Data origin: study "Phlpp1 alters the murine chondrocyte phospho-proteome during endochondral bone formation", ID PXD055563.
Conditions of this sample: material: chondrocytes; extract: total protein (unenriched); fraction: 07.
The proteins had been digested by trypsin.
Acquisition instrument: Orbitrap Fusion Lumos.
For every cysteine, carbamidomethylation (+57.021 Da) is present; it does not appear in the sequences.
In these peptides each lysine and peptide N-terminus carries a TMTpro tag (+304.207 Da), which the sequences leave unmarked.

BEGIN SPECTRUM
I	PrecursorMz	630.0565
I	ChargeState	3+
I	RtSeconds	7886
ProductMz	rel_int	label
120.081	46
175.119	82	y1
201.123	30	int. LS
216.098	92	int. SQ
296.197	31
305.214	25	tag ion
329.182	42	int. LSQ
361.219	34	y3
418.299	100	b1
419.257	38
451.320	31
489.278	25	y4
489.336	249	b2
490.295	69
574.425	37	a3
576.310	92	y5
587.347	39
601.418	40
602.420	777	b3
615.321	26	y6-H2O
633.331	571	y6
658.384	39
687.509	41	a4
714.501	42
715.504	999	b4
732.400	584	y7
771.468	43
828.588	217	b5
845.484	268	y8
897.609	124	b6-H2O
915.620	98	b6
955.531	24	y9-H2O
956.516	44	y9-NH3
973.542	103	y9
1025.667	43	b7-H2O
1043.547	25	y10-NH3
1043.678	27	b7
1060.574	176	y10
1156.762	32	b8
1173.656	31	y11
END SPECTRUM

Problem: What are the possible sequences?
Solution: LALLLSQLVGSQSVR
Certainty: confident

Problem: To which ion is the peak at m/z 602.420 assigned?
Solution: m/z 602.420 is labelled b3, which refers to the first 3 residues (LAL), charge 1+.

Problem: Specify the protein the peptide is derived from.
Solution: Nuclear pore complex protein Nup98-Nup96 (Nup98, Q6PFD9), residues 1357 to 1371.

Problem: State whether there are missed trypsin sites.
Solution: No missed sites.

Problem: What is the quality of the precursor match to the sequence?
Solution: The error is -0.1 ppm relative to the theoretical m/z of 630.0565.